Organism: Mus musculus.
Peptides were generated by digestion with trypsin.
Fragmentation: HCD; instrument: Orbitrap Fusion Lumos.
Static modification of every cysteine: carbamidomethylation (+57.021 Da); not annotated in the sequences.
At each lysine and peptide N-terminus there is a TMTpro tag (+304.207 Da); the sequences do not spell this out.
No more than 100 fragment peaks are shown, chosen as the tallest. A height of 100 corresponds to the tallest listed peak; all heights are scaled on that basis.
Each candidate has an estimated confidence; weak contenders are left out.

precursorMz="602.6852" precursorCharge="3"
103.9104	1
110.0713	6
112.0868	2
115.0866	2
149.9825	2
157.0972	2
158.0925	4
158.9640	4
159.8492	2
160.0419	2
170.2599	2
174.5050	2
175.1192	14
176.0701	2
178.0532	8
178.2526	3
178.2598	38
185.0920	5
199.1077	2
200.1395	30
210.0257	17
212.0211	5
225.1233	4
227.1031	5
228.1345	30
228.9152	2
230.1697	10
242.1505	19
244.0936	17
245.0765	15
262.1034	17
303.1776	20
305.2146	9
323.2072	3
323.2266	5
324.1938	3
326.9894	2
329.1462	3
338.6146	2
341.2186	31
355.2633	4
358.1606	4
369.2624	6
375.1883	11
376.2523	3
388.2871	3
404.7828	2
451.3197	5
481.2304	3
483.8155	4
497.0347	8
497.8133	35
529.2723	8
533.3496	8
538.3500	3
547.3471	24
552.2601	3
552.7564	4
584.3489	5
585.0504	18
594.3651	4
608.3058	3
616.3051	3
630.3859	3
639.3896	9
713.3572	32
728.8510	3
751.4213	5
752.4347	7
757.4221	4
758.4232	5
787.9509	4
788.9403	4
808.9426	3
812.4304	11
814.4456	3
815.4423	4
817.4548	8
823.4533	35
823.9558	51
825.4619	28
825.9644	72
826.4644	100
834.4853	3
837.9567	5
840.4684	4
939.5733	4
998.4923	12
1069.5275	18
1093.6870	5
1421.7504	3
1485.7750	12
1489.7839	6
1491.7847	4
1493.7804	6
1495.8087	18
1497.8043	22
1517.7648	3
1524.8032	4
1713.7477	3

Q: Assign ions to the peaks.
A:
175.1192 → y1 +R
303.1776 → y3 +AG
529.2723 → y5 +PE
616.3051 → y6 +S
713.3572 → y7 +P
812.4304 → y8 +V
998.4923 → y10 +GE
1069.5275 → y11 +A
369.2624 → b1++ +K
404.7828 → b2++ +A
497.8133 → b4++ +GE
1093.6870 → b5 +V
547.3471 → b5++
639.3896 → b7++ +PS
752.4347 → b9++ +PE
787.9509 → b10++ +A
158.0925 → y1-NH3
630.3859 → b7-H2O++
112.0868 → imm R-NH3
305.2146 → cleaved tag

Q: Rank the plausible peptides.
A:
1. KAGEVPSPEAGR	high, 99%

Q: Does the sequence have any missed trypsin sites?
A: 1, located after K1.

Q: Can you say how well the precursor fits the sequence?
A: That is an error of +2.5 ppm, since the calculated m/z is 602.6837.

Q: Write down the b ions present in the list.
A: b1, b2, b4, b5, b7, b9 and b10.